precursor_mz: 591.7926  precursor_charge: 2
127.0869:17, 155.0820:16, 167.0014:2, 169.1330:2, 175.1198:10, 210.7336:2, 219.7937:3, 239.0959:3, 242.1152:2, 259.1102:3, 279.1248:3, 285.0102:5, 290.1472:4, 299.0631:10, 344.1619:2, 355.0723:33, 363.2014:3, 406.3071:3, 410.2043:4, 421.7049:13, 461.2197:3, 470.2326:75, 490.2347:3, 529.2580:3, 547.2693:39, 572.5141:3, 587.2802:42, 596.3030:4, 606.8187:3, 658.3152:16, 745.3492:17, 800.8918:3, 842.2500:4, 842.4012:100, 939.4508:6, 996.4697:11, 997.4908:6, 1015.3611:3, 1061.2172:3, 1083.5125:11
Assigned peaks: 175.1198 y1; 290.1472 y2; 490.2347 y4; 587.2802 y5; 658.3152 y6; 745.3492 y7; 842.4012 y8; 421.7049 y8(2+); 939.4508 y9; 470.2326 y9(2+); 996.4697 y10; 1083.5125 y11; 596.3030 b7; 461.2197 y9-18(2+); 127.0869 GP-28 internal; 155.0820 GP internal; 242.1152 SGP internal
Possible peptides:
* VSGPPSAPAEDR 0.99
Calculated mass: 1181.5677 Da | Intensity explained: 71% | From protein: Protein TFG (TFG, Q92734) | Residues: 192-203 | Taxon: Homo sapiens | Order not fixed by the main ion series: A9-E10

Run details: The sample was sourced from Homo sapiens. Spectra were acquired by HCD fragmentation.